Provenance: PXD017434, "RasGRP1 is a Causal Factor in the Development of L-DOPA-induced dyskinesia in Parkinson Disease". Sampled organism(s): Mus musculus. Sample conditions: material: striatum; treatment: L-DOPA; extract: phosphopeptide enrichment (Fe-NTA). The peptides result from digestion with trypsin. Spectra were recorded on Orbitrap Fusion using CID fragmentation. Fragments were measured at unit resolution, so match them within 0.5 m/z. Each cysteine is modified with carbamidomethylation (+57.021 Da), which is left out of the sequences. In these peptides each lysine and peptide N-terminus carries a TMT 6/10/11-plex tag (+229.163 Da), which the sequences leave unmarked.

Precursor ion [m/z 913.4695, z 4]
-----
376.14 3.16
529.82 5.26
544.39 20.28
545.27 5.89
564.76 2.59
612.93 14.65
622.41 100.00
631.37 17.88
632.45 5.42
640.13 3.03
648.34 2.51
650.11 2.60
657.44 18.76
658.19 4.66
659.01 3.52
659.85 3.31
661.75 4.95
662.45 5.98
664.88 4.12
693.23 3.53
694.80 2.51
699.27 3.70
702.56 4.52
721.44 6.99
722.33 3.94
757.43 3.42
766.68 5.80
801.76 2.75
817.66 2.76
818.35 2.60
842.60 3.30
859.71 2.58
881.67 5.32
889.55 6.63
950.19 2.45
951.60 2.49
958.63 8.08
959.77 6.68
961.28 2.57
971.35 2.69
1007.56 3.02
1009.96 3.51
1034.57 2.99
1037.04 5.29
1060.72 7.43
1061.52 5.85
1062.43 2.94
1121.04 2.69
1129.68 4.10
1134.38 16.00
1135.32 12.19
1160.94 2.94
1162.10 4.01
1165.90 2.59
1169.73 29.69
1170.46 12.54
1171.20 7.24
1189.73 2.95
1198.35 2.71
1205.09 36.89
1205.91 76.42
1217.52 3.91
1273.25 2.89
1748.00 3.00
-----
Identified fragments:
544.39 y3
631.37 y4
702.56 y5
529.82 y9 2+
657.44 y12 2+
859.71 y16 2+
622.41 b4
721.44 b5
818.35 b6
1034.57 b8
1748.00 b15
1060.72 b19 2+
1134.38 b20 2+
1169.73 b21 2+
1205.09 b22 2+
958.63 b17-H2O 2+
612.93 y11-H2O 2+ or b17-H3PO4 3+
545.27 y3 isotope
632.45 y4 isotope
722.33 b5 isotope
Peptide: GAS[Phospho]PVPESSLTADLLSVDAFAAPSPASTASPAK (strong)
PTMs: phosphorylation on S3
Theoretical neutral mass: 3649.8534 Da
Share of listed intensity explained: 55%
Backbone bonds with an ion: 14 of 32
Taxon: Mus musculus
Precursor neutral mass: 3649.849 Da
Residues whose order the peaks leave open: G1-P4, E7-S8, S9-L15, S16-V17, D18-A19, P23-S24, P25-T28, P31-K33